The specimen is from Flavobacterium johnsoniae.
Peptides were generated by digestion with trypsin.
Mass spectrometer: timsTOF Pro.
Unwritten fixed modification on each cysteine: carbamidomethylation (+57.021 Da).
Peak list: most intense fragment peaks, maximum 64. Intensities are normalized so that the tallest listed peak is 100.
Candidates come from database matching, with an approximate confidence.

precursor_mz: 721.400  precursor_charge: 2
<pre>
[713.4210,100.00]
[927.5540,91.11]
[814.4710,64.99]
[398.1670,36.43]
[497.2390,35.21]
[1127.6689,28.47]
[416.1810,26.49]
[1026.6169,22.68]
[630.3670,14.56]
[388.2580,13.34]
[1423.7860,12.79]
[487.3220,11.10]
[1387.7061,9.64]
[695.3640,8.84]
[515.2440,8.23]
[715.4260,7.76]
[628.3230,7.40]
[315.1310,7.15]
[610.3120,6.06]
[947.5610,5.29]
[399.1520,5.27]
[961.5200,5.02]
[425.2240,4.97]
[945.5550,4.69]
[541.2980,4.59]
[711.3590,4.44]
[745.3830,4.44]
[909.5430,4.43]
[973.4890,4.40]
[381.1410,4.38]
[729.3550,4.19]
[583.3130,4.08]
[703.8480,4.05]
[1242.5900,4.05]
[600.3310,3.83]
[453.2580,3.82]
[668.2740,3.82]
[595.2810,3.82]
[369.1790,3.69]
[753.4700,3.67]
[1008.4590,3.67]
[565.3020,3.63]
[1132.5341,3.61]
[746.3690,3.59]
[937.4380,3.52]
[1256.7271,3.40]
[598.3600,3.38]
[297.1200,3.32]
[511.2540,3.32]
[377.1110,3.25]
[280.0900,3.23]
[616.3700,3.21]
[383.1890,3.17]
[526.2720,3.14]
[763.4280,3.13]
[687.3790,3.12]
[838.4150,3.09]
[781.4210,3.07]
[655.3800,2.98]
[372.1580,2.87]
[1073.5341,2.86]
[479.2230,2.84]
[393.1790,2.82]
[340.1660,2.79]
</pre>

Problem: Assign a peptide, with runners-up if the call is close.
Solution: NAETVLTPEVLQK
Confidence in the match: near certain, 99%
Not ruled out: none

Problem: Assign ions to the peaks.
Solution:
388.2580  y3
487.3220  y4
616.3700  y5
713.4210  y6
814.4710  y7
927.5540  y8
1026.6169  y9
1127.6689  y10
1256.7271  y11
315.1310  b3
416.1810  b4
515.2440  b5
628.3230  b6
598.3600  y5-H2O
909.5430  y8-H2O
655.3800  y12-H2O²⁺
297.1200  b3-H2O
398.1670  b4-H2O
399.1520  b4-NH3
497.2390  b5-H2O
610.3120  b6-H2O
711.3590  b7-H2O

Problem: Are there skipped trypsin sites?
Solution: No.